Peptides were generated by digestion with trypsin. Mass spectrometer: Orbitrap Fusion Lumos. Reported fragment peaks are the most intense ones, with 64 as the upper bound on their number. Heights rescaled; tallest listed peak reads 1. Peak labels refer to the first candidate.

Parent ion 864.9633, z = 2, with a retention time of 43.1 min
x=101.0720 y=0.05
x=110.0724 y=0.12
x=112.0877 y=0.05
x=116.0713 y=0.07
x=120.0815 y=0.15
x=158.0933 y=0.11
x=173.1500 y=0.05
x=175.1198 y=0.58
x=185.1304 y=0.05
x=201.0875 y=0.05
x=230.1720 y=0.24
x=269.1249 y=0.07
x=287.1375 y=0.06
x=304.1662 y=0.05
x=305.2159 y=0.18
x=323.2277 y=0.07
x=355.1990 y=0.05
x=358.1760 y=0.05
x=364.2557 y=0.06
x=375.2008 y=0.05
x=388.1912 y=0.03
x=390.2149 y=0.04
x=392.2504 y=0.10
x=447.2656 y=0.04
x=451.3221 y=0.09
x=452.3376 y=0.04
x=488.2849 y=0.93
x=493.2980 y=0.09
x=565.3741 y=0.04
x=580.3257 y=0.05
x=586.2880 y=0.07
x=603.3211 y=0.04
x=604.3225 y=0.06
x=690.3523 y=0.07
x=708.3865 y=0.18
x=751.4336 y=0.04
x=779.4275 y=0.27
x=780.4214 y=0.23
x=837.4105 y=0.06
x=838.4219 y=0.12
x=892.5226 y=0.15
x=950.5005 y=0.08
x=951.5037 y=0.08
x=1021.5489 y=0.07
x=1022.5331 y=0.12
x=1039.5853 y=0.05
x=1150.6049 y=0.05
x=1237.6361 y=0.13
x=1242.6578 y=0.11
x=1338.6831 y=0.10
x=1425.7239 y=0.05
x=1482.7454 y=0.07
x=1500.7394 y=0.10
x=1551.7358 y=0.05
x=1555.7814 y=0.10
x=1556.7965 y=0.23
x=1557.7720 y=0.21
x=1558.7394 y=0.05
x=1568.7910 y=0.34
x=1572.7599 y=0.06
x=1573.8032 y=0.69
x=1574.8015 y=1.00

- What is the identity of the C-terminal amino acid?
  R = arginine.

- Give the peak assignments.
  imm. Q at 101.07; imm. R-NH3 at 112.09; imm. F at 120.08; y1-NH3 at 158.09; y1 at 175.12; y2-NH3 at 287.14; y2 at 304.17; intact tag at 305.22; y3-NH3 at 358.18; a1 at 364.26; y3 at 375.20; b1 at 392.25; y4 at 488.28; b2 at 493.30; b3 at 580.33; y5-NH3 at 586.29; y5 at 603.32; y6 at 690.35; b4 at 708.39; a5 at 751.43; b5 at 779.43; y7 at 837.41; b6 at 892.52; y8 at 950.50; y8 isotope at 951.50; y9 at 1021.55; b7-NH3 at 1022.53; b7 at 1039.59

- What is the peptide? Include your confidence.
  (+304.21)-STSQALFSDLAER, very high

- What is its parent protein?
  Calcium uptake protein 3, mitochondrial (Micu3, Q9CTY5), residues 310 to 322.

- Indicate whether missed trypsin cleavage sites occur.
  No site was missed.

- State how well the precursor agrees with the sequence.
  That is an error of +6.1 ppm, since the calculated m/z is 864.9580.

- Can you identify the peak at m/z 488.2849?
  You are looking at y4 at m/z 488.2849, which corresponds to the last 4 residues (LAER), charge 1+.